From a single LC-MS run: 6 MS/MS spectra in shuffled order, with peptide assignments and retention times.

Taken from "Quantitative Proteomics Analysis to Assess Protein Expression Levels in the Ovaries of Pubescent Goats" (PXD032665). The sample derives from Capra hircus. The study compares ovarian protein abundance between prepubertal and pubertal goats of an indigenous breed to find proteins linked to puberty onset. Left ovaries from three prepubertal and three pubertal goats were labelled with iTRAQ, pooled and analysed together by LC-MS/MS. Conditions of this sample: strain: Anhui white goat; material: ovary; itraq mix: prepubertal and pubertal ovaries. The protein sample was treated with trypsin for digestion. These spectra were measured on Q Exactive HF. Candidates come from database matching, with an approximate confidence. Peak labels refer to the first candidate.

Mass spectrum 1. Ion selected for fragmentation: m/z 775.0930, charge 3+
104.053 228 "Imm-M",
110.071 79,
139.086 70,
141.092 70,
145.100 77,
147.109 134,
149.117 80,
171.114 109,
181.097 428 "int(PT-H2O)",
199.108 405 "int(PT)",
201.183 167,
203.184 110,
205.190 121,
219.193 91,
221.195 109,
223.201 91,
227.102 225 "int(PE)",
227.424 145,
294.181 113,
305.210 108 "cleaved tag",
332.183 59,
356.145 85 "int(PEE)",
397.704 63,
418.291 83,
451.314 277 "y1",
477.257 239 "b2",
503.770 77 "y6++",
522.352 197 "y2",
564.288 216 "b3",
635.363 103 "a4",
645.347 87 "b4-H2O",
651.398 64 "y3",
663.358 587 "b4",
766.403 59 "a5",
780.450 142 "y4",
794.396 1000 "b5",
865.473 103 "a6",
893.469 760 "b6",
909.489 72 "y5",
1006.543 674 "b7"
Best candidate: (itraq8)-GDSVMVLPTIPEEEAK(itraq8)
Est. probability: 99%
RT (min): 48.6

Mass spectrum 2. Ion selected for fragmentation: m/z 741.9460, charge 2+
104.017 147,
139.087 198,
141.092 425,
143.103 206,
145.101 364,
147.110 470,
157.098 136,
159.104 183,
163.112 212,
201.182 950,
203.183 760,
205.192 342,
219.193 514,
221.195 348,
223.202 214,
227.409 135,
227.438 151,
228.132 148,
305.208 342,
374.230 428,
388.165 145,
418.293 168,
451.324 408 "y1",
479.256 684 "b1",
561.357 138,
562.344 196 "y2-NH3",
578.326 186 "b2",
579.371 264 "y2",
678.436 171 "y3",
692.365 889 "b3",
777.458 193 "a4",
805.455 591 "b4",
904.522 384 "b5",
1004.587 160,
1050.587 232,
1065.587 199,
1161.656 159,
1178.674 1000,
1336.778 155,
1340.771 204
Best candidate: (itraq8)-C(pam)VNLVQK(itraq8)
Est. probability: 90%
RT (min): 33.5

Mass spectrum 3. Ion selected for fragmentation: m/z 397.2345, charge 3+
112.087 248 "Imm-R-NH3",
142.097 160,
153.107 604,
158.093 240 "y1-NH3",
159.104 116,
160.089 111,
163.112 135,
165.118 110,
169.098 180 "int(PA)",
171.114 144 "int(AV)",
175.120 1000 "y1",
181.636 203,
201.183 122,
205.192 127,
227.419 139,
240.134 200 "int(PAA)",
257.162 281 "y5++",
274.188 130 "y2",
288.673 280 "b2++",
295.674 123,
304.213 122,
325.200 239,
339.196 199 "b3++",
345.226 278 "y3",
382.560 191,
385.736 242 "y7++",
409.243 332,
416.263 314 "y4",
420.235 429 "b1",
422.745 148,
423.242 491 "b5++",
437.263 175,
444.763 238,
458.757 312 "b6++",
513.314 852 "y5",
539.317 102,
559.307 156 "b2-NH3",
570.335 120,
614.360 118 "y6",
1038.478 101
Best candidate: (itraq8)-N(deam)RTPAAVR
Est. probability: 99%
RT (min): 17.7

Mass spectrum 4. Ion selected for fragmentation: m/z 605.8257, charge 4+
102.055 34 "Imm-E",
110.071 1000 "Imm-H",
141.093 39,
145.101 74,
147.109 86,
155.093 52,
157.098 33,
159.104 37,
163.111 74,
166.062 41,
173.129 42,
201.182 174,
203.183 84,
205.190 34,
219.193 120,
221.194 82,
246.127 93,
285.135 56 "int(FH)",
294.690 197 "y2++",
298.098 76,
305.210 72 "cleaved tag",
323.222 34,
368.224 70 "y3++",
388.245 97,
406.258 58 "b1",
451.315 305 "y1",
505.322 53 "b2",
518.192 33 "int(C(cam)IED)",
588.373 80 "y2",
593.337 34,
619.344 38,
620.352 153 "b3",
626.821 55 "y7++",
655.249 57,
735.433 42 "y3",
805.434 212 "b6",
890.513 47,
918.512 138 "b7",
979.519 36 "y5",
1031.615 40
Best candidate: (itraq8)-TVDAGGLIHC(cam)IEDFHK(itraq8)
Est. probability: 99%
RT (min): 48.2

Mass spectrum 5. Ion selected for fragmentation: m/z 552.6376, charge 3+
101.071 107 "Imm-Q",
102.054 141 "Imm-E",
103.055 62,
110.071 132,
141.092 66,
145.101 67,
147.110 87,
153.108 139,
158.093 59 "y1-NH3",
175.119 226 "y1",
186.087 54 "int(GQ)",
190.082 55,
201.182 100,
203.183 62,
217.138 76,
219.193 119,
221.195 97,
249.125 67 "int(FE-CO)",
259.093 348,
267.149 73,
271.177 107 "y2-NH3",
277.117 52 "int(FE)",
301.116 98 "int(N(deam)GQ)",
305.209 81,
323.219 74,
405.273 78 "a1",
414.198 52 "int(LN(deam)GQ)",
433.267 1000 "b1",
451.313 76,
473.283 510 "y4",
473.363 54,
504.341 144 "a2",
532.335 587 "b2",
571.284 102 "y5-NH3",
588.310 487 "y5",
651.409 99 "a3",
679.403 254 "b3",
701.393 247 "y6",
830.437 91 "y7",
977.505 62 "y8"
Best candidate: (itraq8)-QVFFELN(deam)GQLR
Est. probability: 99%
RT (min): 51.2

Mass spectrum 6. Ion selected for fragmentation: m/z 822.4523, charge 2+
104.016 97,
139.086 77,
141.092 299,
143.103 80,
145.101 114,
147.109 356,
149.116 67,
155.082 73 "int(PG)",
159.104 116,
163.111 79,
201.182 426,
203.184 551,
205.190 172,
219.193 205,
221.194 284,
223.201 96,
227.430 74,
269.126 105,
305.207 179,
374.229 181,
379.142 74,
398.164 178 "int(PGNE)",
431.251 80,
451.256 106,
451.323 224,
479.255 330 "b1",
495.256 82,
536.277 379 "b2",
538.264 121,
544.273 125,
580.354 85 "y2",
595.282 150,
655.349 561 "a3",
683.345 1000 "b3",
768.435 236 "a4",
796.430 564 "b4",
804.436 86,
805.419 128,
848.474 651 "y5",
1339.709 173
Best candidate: (itraq8)-C(pam)GFLPGNEK(itraq8)
Est. probability: 90%
RT (min): 35.2